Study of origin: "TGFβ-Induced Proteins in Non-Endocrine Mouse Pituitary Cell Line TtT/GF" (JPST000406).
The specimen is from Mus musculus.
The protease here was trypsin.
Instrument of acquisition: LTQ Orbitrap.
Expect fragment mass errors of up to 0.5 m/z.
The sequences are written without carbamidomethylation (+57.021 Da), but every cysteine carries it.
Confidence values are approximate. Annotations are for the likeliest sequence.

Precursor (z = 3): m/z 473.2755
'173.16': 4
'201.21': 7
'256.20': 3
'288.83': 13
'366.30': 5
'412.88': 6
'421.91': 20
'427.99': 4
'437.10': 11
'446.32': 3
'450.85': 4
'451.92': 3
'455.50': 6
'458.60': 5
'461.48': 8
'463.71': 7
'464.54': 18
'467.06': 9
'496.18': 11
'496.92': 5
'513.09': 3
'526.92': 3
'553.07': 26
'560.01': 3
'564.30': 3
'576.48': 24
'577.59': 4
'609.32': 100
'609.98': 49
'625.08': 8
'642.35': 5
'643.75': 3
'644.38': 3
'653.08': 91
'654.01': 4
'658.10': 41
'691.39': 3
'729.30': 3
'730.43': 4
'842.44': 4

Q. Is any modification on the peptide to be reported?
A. Yes. Reportable: a heavy SILAC label on K12.

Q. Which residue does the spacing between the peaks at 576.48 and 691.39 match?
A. The step is 114.91; aspartate (D) has residue mass 115.03 and matches it.

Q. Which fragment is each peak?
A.
y3 +VNK(+6): 366.30
y5 +PI: 576.48
y5^2: 288.83
y6 +D: 691.39
y7^2 +Y: 427.99
y8^2 +H: 496.18
y9^2 +L: 553.07
y10^2 +L: 609.32
y11^2 +S: 653.08
b2 +LS: 201.21
b5 +LLH: 564.30
b7 +YD: 842.44
b7^2: 421.91
b9^2 +PI: 526.92
a2: 173.16
y5+i: 577.59

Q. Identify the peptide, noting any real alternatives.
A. LSLLHYDPIVNK(+6)
Posterior probability: 99%
Competing matches: none

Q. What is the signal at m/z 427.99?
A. m/z 427.99 is identified as y7^2, representing the last 7 residues (YDPIVNK), charge 2+.